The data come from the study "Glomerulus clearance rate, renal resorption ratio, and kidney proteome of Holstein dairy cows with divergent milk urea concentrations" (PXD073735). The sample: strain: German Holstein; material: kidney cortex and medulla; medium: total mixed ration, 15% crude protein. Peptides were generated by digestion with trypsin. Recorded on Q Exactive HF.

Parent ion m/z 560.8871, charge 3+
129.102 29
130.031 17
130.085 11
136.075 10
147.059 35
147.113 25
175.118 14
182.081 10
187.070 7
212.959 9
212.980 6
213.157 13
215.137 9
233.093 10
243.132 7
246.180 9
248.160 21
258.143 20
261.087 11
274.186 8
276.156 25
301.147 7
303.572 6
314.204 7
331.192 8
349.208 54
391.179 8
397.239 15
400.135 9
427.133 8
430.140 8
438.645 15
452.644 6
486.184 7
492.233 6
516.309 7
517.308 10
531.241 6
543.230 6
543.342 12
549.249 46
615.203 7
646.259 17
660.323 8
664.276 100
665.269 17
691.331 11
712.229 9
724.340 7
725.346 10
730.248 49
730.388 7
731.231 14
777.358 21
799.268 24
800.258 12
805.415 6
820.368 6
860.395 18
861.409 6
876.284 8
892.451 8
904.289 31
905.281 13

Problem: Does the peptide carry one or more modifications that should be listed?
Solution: Yes. To be listed: propionamide on C1 and propionamide on C7.

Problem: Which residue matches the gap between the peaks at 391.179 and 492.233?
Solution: Observed difference: 101.054. Matching residue: threonine (T). Residue mass: 101.048.

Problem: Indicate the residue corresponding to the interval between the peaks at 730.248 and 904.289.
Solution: Here the gap is 174.041, a match for cysteine (C) with propionamide with its residue mass of 174.046.

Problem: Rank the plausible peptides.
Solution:
1. C[+71.0371]DHSTDC[+71.0371]LDGTDEK	confident

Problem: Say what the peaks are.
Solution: {"664.276": "y6", "730.248": "b6", "549.249": "y5", "147.059": "a1", "904.289": "b7", "129.102": "y1-18", "276.156": "y2", "147.113": "y1", "777.358": "y7", "258.143": "y2-18", "646.259": "y6-18", "130.085": "y1-17", "712.229": "b6-18", "391.179": "y3", "427.133": "b3", "492.233": "y4", "452.644": "b7^2", "531.241": "y5-18"}

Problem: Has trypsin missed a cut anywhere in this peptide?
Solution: No.

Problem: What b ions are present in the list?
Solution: b3, b6 and b7.

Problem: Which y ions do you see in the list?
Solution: y1, y2, y3, y4, y5, y6 and y7.

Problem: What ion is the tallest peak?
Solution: Ion: y6. m/z: 664.276. Corresponds to the last 6 residues (DGTDEK), charge 1+.